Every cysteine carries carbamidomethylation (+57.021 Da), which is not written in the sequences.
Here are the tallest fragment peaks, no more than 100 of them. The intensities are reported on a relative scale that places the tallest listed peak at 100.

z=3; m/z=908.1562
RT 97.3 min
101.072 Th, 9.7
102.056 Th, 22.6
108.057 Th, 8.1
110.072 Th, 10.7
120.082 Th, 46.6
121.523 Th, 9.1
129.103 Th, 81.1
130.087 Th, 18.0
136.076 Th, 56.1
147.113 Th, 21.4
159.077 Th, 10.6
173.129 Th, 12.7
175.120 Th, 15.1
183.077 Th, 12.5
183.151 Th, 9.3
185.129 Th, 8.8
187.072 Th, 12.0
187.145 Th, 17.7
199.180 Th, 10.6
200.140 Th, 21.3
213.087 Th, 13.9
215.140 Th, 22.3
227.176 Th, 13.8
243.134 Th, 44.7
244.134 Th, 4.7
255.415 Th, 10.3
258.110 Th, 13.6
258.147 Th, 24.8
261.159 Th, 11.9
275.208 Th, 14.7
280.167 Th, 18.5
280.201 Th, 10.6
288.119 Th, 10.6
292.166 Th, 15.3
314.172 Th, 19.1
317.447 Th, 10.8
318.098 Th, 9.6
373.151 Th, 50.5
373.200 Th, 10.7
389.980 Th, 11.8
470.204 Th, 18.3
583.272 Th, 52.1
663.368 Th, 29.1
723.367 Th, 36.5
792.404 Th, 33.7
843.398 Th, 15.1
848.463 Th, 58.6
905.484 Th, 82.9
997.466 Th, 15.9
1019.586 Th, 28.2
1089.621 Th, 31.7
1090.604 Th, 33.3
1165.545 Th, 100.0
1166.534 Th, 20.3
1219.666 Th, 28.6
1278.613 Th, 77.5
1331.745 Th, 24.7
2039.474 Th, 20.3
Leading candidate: TGVYKDLADSDLIIEAILETSEAKK
Estimated probability: 0.99
Runners-up: none close
Elemental formula: C120H200N28O43
Mass error: +5.3 ppm
Protein: 3-hydroxybutyryl-CoA dehydrogenase (HMPREF9195_00258, A0AA87TFI9)
Residues: 71-95
Marked peaks:
147.113 y1 +K
275.208 y2 +K
663.368 y6
792.404 y7 +E
905.484 y8 +L
1089.621 y10 +AI
1331.745 y12 +IE
159.077 b2 +TG
258.147 b3 +V
848.463 b8
1165.545 b11 +DSD
583.272 b11^2
1278.613 b12 +L
129.103 y1-H2O
130.087 y1-NH3
185.129 internal-LA
187.072 internal-AD
199.180 internal-LI-CO
200.140 internal-AK
215.140 internal-IE-CO
227.176 internal-LI
243.134 internal-IE
288.119 internal-SEA
292.166 internal-YK
314.172 internal-IEA
102.056 E immonium
136.076 Y immonium

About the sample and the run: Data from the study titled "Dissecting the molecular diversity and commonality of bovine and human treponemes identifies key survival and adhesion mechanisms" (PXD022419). The enzyme used for digestion was trypsin. The data come from Q Exactive.